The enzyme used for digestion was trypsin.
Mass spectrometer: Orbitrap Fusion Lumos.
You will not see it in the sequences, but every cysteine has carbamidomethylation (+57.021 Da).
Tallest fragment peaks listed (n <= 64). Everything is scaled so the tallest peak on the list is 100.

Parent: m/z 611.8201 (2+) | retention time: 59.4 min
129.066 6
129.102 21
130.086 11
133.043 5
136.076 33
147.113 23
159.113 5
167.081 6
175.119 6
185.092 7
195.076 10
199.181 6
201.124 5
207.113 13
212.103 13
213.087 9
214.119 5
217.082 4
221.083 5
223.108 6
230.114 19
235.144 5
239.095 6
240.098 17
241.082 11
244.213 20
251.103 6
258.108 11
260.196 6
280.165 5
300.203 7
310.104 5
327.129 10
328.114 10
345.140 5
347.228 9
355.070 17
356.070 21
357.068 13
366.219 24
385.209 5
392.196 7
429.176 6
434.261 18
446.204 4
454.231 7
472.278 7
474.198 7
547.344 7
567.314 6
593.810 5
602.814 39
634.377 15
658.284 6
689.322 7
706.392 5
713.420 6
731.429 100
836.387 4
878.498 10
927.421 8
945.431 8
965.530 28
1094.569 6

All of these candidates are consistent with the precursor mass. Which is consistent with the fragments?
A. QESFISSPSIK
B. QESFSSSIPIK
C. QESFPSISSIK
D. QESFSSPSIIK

Answer: C
Count the b and y ions that match: 10 for A, 9 for B, 13 for C and 9 for D.

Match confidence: 99%
Assignments: [(129.102, "y1-H2O"), (130.086, "y1-NH3"), (147.113, "y1"), (167.081, "internal PS-H2O"), (185.092, "internal PS"), (201.124, "internal SI"), (217.082, "internal ES"), (230.114, "a2"), (240.098, "b2-H2O"), (241.082, "b2-NH3"), (258.108, "b2"), (260.196, "y2"), (327.129, "b3-H2O"), (328.114, "b3-NH3"), (345.140, "b3"), (347.228, "y3"), (366.219, "y7(2+)"), (385.209, "internal PSIS"), (434.261, "y4"), (474.198, "b4-H2O"), (547.344, "y5"), (602.814, "prec-H2O(2+)"), (634.377, "y6"), (658.284, "b6-H2O"), (713.420, "y7-H2O"), (731.429, "y7"), (878.498, "y8"), (945.431, "b9-H2O"), (965.530, "y9"), (1094.569, "y10")]